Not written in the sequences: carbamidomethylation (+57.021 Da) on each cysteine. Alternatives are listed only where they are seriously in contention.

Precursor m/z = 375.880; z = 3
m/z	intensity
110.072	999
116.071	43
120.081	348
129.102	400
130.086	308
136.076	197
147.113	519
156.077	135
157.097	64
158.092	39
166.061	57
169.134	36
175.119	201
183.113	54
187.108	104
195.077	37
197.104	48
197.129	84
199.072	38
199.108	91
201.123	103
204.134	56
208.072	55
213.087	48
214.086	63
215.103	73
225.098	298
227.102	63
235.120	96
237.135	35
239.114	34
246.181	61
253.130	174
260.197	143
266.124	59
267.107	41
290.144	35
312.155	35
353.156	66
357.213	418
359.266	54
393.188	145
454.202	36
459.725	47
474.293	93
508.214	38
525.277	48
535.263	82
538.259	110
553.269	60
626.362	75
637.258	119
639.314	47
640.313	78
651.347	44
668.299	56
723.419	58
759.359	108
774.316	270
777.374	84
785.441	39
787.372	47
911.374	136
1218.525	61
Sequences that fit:
- VSHQTVDVLK 99%
Modifications: none
Formula: C49H84N14O16
Calculated monoisotopic mass: 1124.6190 Da
Share of listed intensity explained: 38%
Cleavages seen: 6 of 9
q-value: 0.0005
Source protein: Tubulin-specific chaperone C isoform X2 (LOC118265302, A0A9R0EH38)
Location: 47-56
Species: Spodoptera frugiperda
Measured neutral mass: 1124.618 Da
Peak annotations: 110.072 (imm H), 147.113 (y1), 129.102 (y1-H2O), 130.086 (y1-NH3), 260.197 (y2), 187.108 (b2), 474.293 (y4), 535.263 (b5-H2O), 353.156 (internal-SHQ), 553.269 (b5), 359.266 (y3), 525.277 (a5), 785.441 (y7-NH3), 454.202 (internal-SHQT)

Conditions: The study's record names Spodoptera frugiperda and Trichoplusia ni. The sample: strain: Sf21; material: cells; extract: tryptic peptides, high pH reversed-phase prefractionated; method: MaxQuant Andromeda peak list, HCD FTMS. Cleaved with trypsin. The software merged each recognised isotope cluster into one peak at charge 1.